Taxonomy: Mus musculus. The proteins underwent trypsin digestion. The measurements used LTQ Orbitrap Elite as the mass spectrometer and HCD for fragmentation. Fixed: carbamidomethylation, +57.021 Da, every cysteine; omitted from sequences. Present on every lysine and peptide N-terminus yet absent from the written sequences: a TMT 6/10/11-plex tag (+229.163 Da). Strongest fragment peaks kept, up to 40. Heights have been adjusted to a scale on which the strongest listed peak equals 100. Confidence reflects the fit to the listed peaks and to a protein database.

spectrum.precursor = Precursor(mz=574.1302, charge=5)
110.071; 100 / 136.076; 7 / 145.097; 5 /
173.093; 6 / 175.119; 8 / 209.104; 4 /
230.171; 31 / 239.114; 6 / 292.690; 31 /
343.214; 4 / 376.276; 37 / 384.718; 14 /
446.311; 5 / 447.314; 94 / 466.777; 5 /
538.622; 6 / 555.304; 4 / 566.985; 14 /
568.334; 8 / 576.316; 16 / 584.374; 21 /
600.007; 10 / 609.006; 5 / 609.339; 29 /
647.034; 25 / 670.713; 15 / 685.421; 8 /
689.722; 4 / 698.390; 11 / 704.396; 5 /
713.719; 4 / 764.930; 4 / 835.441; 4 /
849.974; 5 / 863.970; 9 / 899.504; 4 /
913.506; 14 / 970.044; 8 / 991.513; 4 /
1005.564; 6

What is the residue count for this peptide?
Number of residues: 19.

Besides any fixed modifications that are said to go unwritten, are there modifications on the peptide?
No reportable modification.

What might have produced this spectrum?
* SKEELHRDCLVLATATHAK, 99%

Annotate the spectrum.
376.276 y1+, 447.314 y2+, 584.374 y3+, 292.690 y3++, 685.421 y4+, 343.214 y4++, 764.930 y12++, 466.777 b4++, 538.622 b9+++, 863.970 b10++, 576.316 b10+++, 913.506 b11++, 609.339 b11+++, 970.044 b12++, 647.034 b12+++, 1005.564 b13++, 670.713 b13+++, 704.396 b14+++, 145.097 int AT-CO, 173.093 int AT, 209.104 int HA, 239.114 int TH, 110.071 Imm-H, 230.171 intact tag

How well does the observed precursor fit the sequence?
Referenced to the computed m/z of 574.1293, the error is +1.5 ppm.

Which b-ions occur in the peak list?
b4, b9, b10, b11, b12, b13 and b14.